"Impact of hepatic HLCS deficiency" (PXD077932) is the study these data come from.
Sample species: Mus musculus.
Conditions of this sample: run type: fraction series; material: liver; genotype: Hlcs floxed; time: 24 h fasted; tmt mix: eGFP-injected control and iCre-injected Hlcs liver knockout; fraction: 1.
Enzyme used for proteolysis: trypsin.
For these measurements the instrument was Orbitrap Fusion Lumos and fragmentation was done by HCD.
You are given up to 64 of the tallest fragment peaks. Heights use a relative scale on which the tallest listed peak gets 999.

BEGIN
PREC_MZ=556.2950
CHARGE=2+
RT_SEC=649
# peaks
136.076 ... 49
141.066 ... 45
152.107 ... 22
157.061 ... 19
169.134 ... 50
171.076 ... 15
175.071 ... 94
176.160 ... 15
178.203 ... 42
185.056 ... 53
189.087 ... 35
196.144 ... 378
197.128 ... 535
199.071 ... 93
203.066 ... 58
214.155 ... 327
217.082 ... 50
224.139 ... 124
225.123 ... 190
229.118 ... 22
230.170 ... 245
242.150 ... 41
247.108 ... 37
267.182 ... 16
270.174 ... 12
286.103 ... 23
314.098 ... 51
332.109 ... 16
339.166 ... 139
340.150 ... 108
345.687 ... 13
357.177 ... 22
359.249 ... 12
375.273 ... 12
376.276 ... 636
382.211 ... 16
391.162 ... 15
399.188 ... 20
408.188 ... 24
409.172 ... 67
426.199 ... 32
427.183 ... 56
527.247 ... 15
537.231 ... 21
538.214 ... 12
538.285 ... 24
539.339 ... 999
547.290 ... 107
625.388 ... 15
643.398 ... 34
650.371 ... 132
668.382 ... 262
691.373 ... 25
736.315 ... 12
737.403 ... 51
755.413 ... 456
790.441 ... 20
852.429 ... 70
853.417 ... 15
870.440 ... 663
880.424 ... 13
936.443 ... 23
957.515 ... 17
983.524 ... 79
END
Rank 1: QLDSEYK(+229.16)
Conf.: near certain, 99%
Matched intensity: 77%
Bond coverage: 6 of 6
Protein's organism: Mus musculus
Measured neutral mass: 1110.575 Da
Peak assignments: 376.28 y1+, 539.34 y2+, 668.38 y3+, 755.41 y4+, 870.44 y5+, 983.52 y6+, 242.15 b2+, 357.18 b3+, 736.32 b6+, 359.25 y1-NH3+, 650.37 y3-H2O+, 737.40 y4-H2O+, 852.43 y5-H2O+, 853.42 y5-NH3+, 224.14 b2-H2O+, 225.12 b2-NH3+, 339.17 b3-H2O+, 340.15 b3-NH3+, 426.20 b4-H2O+, 427.18 b4-NH3+, 214.16 a2+, 547.29 prec-H2O++, 175.07 DS-CO internal, 185.06 DS-H2O internal, 189.09 SE-CO internal, 199.07 SE-H2O internal, 203.07 DS internal, 217.08 SE internal, 229.12 LD internal, 314.10 DSE-H2O internal, 332.11 DSE internal, 136.08 immonium Y, 230.17 whole tag